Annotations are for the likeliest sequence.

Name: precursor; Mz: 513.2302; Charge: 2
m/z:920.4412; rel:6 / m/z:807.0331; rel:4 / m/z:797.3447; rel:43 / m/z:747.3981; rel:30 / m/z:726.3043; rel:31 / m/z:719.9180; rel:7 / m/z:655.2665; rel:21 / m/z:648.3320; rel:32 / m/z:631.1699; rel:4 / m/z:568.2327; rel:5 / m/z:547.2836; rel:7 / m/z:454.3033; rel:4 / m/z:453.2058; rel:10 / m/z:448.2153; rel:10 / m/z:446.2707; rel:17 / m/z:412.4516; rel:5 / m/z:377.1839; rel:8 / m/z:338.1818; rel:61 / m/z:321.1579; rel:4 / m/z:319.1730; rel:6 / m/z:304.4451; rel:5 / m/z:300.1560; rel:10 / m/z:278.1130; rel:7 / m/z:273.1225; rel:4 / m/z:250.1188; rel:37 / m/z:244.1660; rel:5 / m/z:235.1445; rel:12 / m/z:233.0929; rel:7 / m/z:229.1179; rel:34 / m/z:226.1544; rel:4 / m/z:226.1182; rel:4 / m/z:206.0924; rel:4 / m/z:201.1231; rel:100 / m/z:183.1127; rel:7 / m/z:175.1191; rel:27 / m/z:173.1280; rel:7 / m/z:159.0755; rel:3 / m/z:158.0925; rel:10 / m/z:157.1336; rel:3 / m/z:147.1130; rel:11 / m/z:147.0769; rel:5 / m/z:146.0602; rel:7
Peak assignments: y1-NH3 at 158.09, int(AS) at 159.08, y1 at 175.12, a2 at 201.12, b2 at 229.12, b3 at 300.16, y2-NH3 at 321.16, y2 at 338.18, y3 at 453.21, y4 at 568.23, y5 at 655.27, y6 at 726.30, y7 at 797.34
Interpretation: DLAASDDYR (prob. 0.99)
Mods: none
Chemical formula: C42H64N12O18
Theoretical neutral mass: 1024.4462 Da
Mass error: -0.3 ppm
Matched intensity: 57%
Source protein: Deoxynucleotidyltransferase terminal-interacting protein 1 (DNTTIP1, Q9H147)
Protein's organism: Homo sapiens
Order not fixed by the main ion series: D1-L2

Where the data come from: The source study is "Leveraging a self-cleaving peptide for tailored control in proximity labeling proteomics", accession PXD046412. The biological material was derived from Homo sapiens. The study tests a T2A self-cleaving peptide and a non-cleavable mutant as matched controls for TurboID proximity labeling, so that the protein of interest is present in both experimental and control setups. It is applied to find interactors of the glucocorticoid receptor and the SARS-CoV-2 nucleocapsid and NSP7 proteins in doxycycline-inducible human cells. Experimental condition: material: cells; extract: streptavidin pull-down of biotinylated proteins. The proteins underwent trypsin digestion. Acquisition was done on Q Exactive HF. Multiply charged fragments may be listed at their singly charged m/z, since the data were charge-deconvoluted.